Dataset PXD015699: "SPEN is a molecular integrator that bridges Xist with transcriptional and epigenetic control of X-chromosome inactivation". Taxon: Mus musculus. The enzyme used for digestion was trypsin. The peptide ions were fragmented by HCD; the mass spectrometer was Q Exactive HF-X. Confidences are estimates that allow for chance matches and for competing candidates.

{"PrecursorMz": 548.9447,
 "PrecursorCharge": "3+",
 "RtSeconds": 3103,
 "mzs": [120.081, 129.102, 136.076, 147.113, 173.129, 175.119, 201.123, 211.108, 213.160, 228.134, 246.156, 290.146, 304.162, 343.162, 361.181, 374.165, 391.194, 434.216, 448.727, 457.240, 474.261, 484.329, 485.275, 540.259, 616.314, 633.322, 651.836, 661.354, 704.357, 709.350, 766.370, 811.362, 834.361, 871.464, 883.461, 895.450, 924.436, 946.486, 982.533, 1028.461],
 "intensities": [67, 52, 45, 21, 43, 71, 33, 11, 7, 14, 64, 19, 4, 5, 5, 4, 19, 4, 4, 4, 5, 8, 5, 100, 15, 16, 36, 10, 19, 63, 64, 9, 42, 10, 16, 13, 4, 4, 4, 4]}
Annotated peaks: 175.119 y1 +R, 304.162 y2 +E, 391.194 y3 +S, 633.322 y5 +EI, 704.357 y6 +A, 946.486 y8 +EL, 616.314 y10++ +ER, 651.836 y11++ +A, 709.350 y12++ +D, 766.370 y13++ +N, 228.134 b2 +LN, 343.162 b3 +D, 374.165 y3-NH3, 211.108 b2-NH3, 811.362 b7-NH3, 924.436 b8-NH3
Top hit: LNDAERELAEISER (0.99)
Matched intensity: 38% | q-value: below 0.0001 | Source protein: Solute carrier family 4 (anion exchanger), member 1, adaptor protein (Slc4a1ap, E9PX68) | Protein positions: 452-465 | Stretches of unproven order: E5-R6, E7-L8, E10-I11